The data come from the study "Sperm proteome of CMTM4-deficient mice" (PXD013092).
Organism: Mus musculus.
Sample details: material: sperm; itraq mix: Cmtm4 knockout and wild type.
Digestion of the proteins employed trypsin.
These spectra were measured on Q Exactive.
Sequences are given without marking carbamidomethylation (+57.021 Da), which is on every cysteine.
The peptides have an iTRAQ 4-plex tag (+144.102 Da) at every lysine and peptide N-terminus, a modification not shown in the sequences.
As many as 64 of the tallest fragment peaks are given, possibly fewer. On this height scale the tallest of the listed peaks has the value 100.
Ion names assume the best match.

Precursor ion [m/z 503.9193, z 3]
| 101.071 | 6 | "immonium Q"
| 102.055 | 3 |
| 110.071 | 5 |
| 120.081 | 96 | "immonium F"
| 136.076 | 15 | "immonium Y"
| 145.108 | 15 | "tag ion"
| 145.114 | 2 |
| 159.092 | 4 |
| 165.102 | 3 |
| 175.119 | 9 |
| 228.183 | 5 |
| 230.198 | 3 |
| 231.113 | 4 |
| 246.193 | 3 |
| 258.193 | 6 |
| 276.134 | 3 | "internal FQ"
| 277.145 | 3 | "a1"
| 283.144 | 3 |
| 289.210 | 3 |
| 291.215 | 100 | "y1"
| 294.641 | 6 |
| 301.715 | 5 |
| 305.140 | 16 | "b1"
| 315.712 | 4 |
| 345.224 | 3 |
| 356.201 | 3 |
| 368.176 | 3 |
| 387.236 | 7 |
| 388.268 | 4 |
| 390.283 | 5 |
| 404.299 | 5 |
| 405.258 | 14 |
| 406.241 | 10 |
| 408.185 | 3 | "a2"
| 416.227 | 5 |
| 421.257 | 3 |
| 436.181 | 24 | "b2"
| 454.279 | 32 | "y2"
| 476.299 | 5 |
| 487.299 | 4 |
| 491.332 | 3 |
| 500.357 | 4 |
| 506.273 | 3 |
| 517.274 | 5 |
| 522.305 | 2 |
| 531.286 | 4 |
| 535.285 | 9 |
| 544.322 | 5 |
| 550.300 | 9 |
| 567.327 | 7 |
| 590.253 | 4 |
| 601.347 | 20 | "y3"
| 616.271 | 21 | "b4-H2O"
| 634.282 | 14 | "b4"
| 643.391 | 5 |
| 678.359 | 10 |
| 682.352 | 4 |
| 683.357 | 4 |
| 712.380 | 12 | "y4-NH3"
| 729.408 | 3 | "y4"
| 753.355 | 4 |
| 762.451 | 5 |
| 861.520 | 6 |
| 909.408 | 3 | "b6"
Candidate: CMPTFQFYK
Posterior probability: 0.99
Other possibilities: none
Modifications: only the fixed ones
Formula: C65[13C]6H104N14[15N]2O16S2
Calculated monoisotopic mass: 1508.7400 Da
Mass error: -2.6 ppm
Share of listed intensity explained: 62%
Cleavages seen: 7 of 8
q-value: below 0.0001
Protein match: Thioredoxin (Txn, P10639)
Taxon: Mus musculus
Measured neutral mass: 1508.736 Da
Stretches of unproven order: P3-T4